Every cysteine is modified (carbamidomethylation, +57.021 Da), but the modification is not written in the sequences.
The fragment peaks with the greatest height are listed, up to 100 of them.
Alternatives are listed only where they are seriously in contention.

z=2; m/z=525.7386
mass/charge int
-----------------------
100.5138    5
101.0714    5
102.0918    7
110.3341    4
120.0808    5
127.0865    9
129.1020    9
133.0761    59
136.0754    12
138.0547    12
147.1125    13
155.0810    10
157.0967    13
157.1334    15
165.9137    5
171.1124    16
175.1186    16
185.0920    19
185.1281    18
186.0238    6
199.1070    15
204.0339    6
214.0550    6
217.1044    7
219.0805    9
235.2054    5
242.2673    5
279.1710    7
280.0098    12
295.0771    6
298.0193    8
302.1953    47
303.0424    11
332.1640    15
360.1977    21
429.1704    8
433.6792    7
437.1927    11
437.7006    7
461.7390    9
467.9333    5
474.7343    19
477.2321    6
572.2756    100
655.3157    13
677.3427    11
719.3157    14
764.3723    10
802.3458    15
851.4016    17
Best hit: IAM[+15.9949]M[+15.9949]PDNAR
Posterior probability: 98%
Modifications: oxidation on M3 and oxidation on M4
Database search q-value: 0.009
Order taken from the database: I1-A2, P5-D6, N7-A8
Explained peaks: {"a2": 157.13, "y1": 175.12, "b2": 185.13, "b3": 332.16, "y3": 360.20, "y7(2+)": 433.68, "y5": 572.28, "y6-CH4SO": 655.32, "y6": 719.32, "y7-CH4SO": 802.35}

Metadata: The sample was digested using trypsin. The mass spectrometer used for acquisition was Q Exactive. Peaks come from MaxQuant's processed lists, in which most multiply charged fragments are given as 1+.